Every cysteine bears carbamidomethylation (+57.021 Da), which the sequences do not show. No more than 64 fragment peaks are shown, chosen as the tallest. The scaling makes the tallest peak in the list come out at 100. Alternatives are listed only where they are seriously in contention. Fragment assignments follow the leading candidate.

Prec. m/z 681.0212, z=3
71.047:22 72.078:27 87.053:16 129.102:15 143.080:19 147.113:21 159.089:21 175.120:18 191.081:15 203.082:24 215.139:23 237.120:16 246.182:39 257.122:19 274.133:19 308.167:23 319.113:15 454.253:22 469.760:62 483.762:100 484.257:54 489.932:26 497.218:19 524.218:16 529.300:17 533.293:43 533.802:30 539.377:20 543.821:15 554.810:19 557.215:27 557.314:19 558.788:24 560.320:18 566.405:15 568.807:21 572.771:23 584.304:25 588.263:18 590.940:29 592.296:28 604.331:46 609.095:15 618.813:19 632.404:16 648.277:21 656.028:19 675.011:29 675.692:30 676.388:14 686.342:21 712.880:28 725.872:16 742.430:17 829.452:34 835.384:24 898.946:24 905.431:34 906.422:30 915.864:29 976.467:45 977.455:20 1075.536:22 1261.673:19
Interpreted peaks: 483.76 (b8++) | 604.33 (b11++) | 976.47 (y8) | 533.29 (b9++) | 246.18 (y2) | 905.43 (y7) | 829.45 (b7) | 675.01 (p-H2O+++) | 592.30 (y4) | 72.08 (Imm-V) | 1075.54 (y9) | 147.11 (y1) | 159.09 (Imm-W) | 568.81 (b10++) | 497.22 (internal-PDFH) | 129.10 (y1-H2O)
First choice: SLLRPDFHVAAQNCWVK
Match confidence: 99%
Other contenders: none close
Modified residues: only the fixed ones | Formula: C92H141N27O24S | Monoisotopic mass: 2040.0363 Da | Mass error: +2.7 ppm | Backbone bonds with an ion: 8 of 16 | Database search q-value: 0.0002 | From protein: Triosephosphate isomerase, cytosolic (L484_010743, W9S728) | Observed mass: 2040.042 Da | Residues whose order the peaks leave open: S1-F7, Q12-N13, C14-W15

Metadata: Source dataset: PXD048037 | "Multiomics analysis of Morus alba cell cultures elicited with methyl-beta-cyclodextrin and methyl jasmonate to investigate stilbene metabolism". Species of origin: Morus alba. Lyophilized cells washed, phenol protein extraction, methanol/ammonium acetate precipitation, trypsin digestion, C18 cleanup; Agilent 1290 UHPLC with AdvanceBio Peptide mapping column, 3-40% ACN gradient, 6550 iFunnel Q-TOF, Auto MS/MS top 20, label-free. Peptides were generated by digestion with trypsin. Instrument used: 6550 iFunnel Q-TOF LC/MS. Fragmentation used: CID.